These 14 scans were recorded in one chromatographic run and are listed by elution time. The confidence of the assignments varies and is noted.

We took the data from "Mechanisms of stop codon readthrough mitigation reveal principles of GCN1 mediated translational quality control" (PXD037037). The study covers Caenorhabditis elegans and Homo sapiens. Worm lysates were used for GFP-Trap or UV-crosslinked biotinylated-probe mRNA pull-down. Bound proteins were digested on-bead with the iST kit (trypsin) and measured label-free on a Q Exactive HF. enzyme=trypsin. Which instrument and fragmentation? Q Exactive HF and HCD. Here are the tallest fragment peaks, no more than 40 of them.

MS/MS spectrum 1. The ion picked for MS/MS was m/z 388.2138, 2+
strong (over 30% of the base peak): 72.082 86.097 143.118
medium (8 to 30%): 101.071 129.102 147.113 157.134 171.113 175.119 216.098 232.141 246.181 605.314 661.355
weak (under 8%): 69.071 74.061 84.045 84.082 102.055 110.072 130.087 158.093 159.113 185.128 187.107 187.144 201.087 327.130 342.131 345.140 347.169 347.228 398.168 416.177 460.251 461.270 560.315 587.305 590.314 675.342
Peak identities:
- y1, 147.113
- y2, 246.181
- y3, 347.228
- y5, 605.314
- b2, 171.113
- y1-H2O, 129.102
- y1-NH3, 130.087
- y5-H2O, 587.305
- a2, 143.118
- immonium V, 72.082
- immonium T, 74.061
- immonium E-H2O, 84.045
- immonium K-NH3, 84.082
- immonium E, 102.055
Top hit: AVEETVK [leaning]

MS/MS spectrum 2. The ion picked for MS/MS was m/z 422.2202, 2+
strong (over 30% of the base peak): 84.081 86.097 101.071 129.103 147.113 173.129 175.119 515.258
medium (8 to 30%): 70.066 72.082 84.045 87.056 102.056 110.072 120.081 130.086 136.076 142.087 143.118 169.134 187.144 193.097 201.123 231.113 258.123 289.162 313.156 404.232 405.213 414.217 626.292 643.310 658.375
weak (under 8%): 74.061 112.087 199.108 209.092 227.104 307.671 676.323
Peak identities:
- y1, 175.119
- y2, 289.162
- y4, 515.258
- y5, 643.310
- b2, 201.123
- y5-NH3, 626.292
- y5-H2O(2+), 313.156
- a2, 173.129
- int PE-CO, 199.108
- int PE-H2O, 209.092
- int PE, 227.104
- immonium P, 70.066
- immonium E-H2O, 84.045
- immonium L/I, 86.097
- immonium N, 87.056
- immonium Q, 101.071
- immonium E, 102.056
- immonium R-NH3, 112.087
Top hit: SLQPENR [leaning]

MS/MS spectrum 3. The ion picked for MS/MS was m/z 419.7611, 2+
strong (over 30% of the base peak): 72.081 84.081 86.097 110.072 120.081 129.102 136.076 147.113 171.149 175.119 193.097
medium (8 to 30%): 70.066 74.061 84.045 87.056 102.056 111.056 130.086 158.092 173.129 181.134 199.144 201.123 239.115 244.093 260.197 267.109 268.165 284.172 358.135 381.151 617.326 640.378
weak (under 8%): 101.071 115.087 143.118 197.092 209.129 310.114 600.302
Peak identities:
- y1, 147.113
- y2, 284.172
- y6, 640.378
- b2, 199.144
- y1-H2O, 129.102
- y1-NH3, 130.086
- b2-H2O, 181.134
- a2, 171.149
- immonium V, 72.081
- immonium K-NH3, 84.081
- immonium H, 110.072
Top hit: VVVASVHK [tentative]

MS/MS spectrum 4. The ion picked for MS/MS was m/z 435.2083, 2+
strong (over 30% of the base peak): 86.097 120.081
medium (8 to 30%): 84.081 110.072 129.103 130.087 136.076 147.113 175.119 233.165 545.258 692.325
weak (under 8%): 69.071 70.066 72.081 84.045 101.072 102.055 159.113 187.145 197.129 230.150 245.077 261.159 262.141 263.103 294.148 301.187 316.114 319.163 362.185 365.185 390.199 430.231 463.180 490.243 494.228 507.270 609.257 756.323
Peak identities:
- y1, 147.113
- y2, 294.148
- y3, 365.185
- y4, 494.228
- y5, 609.257
- y6, 756.323
- b2, 261.159
- y1-H2O, 129.103
- y1-NH3, 130.087
- y2-CH4SO, 230.150
- y3-CH4SO, 301.187
- y4-CH4SO, 430.231
- y5-CH4SO, 545.258
- y6-CH4SO, 692.325
- a2, 233.165
- int DE, 245.077
- int FD, 263.103
- int DEA, 316.114
- int FDEA, 463.180
- immonium E-H2O, 84.045
- immonium K-NH3, 84.081
- immonium L/I, 86.097
- immonium E, 102.055
- immonium F, 120.081
Top hit: IFDEAM(ox)K [confident]
Taxon: Caenorhabditis elegans

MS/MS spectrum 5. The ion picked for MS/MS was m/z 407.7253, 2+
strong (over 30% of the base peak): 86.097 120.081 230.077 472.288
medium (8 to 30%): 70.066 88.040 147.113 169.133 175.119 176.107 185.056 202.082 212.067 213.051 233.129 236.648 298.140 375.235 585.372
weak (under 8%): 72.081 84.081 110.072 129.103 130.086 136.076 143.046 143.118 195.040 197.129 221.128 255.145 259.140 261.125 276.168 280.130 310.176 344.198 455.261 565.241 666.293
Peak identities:
- y1, 175.119
- y2, 276.168
- y3, 375.235
- y4, 472.288
- y4(2+), 236.648
- y5, 585.372
- b2, 230.077
- y2-NH3, 259.140
- y4-NH3, 455.261
- b2-H2O, 212.067
- b2-NH3, 213.051
- a1, 88.040
- a2, 202.082
- int PV-CO, 169.133
- int PV, 197.129
- immonium P, 70.066
- immonium V, 72.081
- immonium L/I, 86.097
Top hit: DNLPVTR [fairly confident]
Taxon: Caenorhabditis elegans

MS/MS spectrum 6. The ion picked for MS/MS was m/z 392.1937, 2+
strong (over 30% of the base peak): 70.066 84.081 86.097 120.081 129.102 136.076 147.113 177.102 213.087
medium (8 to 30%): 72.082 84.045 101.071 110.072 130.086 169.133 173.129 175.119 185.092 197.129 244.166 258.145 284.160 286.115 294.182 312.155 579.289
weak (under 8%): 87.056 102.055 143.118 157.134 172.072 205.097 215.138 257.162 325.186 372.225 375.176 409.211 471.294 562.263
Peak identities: no ion series assigned
Top hit: none found

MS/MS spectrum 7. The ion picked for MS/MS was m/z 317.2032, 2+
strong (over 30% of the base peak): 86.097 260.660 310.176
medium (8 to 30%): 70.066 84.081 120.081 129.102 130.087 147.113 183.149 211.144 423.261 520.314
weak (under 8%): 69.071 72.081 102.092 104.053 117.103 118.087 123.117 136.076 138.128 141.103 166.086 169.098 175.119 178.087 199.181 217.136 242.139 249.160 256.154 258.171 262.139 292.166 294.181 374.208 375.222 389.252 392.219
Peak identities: no ion series assigned
Top hit: no peptide assigned

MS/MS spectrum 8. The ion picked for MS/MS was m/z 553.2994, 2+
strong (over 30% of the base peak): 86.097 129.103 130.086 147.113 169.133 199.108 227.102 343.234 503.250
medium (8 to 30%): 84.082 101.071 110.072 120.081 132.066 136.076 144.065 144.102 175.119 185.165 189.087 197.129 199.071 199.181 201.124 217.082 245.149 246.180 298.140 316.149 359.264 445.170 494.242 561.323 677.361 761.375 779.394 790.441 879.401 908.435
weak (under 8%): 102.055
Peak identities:
- y1, 147.113
- y2, 246.180
- y3, 343.234
- y6, 677.361
- y7, 790.441
- b2, 217.082
- b3, 316.149
- y1-H2O, 129.103
- y1-NH3, 130.086
- b2-H2O, 199.071
- b3-H2O, 298.140
- a2, 189.087
- int PV-CO, 169.133
- int PV, 197.129
- int TV, 201.124
- immonium K-NH3, 84.082
- immonium L/I, 86.097
- immonium Y, 136.076
Top hit: DTVINGYPVK [fairly confident]

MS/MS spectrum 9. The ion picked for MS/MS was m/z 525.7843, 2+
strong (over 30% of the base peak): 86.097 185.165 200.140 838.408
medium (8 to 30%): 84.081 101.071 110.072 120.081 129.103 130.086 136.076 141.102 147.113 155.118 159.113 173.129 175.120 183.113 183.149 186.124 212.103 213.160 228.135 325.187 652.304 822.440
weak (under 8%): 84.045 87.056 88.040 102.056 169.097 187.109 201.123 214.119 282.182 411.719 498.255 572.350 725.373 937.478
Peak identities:
- y1, 175.120
- y6, 652.304
- y8, 838.408
- y9, 937.478
- b2, 213.160
- b3-H2O, 282.182
- a2, 185.165
- int VS-CO, 159.113
- int VS-H2O, 169.097
- int VS, 187.109
- int VGG, 214.119
- immonium L/I, 86.097
- immonium D, 88.040
- immonium F, 120.081
Top hit: LVSVGGTFDR [leaning]

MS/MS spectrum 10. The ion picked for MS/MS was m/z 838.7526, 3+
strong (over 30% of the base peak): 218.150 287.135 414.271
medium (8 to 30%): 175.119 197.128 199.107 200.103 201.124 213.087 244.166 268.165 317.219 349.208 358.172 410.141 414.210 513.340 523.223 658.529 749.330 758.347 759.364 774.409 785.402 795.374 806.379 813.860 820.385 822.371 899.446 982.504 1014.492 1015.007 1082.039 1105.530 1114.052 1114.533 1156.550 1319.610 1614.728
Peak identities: no ion series assigned
Top hit: unidentified

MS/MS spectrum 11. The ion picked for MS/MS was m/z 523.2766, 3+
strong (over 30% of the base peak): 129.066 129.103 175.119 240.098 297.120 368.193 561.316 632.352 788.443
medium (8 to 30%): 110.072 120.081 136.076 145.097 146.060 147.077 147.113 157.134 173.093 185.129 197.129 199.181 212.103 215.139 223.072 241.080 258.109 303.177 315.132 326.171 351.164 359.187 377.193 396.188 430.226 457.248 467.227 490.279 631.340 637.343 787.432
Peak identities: no ion series assigned
Top hit: unidentified

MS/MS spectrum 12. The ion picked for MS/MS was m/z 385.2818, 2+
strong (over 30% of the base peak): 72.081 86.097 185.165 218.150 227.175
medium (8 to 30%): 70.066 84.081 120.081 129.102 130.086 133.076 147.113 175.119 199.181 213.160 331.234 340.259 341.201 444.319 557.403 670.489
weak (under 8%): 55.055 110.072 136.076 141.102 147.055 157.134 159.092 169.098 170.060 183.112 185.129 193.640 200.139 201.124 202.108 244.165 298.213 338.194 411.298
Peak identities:
- y1, 147.113
- y2, 218.150
- y3, 331.234
- y4, 444.319
- y5, 557.403
- y6, 670.489
- b2, 213.160
- y1-H2O, 129.102
- y1-NH3, 130.086
- y2-H2O, 200.139
- y2-NH3, 201.124
- a2, 185.165
- int IA-CO, 157.134
- int IA, 185.129
- int LL-CO, 199.181
- int LL, 227.175
- int LIA, 298.213
- int LLL, 340.259
- int LLIA, 411.298
- immonium V, 72.081
- immonium K-NH3, 84.081
- immonium L/I, 86.097
Top hit: VLLLIAK [fairly confident]

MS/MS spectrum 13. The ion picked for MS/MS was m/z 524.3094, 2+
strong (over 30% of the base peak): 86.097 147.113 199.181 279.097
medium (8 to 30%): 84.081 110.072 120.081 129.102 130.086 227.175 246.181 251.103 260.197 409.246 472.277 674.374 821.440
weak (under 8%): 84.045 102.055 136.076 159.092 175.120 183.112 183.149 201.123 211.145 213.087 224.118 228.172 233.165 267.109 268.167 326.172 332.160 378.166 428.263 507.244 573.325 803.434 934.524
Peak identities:
- y1, 147.113
- y2, 260.197
- y4, 472.277
- y5, 573.325
- y6, 674.374
- y7, 821.440
- y8, 934.524
- b2, 227.175
- y1-H2O, 129.102
- y1-NH3, 130.086
- y7-H2O, 803.434
- a2, 199.181
- int PD, 213.087
- int PDL, 326.172
- immonium K-NH3, 84.081
- immonium L/I, 86.097
- immonium F, 120.081
Top hit: ILFTTPDLK [confident]

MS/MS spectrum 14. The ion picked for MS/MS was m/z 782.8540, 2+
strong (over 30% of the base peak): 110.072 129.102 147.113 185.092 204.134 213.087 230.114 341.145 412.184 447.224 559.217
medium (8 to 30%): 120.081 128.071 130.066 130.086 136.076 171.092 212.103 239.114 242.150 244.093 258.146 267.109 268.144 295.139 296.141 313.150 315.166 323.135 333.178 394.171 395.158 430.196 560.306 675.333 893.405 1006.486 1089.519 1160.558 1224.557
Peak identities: no ion series assigned
Top hit: not identified